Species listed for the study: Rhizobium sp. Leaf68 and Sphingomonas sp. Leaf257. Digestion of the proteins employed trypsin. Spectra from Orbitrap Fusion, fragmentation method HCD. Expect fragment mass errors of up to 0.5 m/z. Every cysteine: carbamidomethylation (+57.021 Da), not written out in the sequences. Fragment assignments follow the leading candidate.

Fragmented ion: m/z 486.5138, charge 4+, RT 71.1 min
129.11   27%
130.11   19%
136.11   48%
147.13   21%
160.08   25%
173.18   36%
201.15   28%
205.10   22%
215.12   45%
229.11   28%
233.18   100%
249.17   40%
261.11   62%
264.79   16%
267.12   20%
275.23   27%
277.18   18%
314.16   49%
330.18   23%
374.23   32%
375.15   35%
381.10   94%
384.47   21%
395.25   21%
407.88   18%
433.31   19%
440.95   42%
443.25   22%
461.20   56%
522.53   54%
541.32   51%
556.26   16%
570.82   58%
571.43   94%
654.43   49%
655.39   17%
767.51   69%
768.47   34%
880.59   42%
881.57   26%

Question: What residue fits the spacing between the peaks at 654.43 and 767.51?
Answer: For a gap of 113.08, the match is leucine or isoleucine (L/I), with residue mass 113.08.

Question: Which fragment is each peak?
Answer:
* 233.18 = b2
* 381.10 = y9^3+
* 767.51 = y6
* 570.82 = y9^2+
* 461.20 = b4
* 522.53 = y8^2+
* 541.32 = y4
* 654.43 = y5
* 314.16 = b3-H2O
* 136.11 = immonium Y
* 215.12 = b2-H2O
* 440.95 = y7^2+
* 880.59 = y7
* 768.47 = y6 13C
* 129.11 = y1-H2O
* 275.23 = y2
* 881.57 = y7 13C
* 205.10 = a2
* 443.25 = b4-H2O
* 147.13 = y1
* 384.47 = y6^2+
* 655.39 = y5 13C
* 556.26 = b5-H2O

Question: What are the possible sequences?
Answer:
* MTVELNDPYILIHEKK	99%

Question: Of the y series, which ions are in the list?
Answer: y1, y2, y4, y5, y6, y7, y8 and y9.

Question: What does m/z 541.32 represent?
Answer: The ion observed at m/z 541.32 is y4. It represents the last 4 residues (HEKK), charge 1+.